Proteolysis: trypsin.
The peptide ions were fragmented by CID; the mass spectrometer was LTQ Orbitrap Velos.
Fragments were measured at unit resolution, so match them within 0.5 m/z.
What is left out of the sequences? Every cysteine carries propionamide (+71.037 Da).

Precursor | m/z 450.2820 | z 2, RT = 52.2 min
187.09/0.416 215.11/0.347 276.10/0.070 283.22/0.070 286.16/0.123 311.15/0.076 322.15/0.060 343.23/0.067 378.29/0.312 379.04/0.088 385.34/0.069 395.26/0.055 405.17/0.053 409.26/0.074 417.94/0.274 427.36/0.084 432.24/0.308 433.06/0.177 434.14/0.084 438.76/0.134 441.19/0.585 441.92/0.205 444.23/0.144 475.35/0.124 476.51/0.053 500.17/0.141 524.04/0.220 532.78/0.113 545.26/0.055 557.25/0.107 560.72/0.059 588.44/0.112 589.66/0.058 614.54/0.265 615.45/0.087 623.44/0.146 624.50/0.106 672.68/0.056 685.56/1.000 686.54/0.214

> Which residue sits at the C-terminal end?
It is proline (P).

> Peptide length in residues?
Residue count: 8.

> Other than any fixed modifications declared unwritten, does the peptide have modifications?
No, there is none to report.

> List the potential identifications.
{"LTKTIQVP": "strong"}

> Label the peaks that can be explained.
187.09 is a2; 215.11 is y2 or b2; 427.36 is b4-NH3; 441.19 is precursor-H2O(2+); 444.23 is b4; 557.25 is y5 or b5; 685.56 is y6; 686.54 is y6+i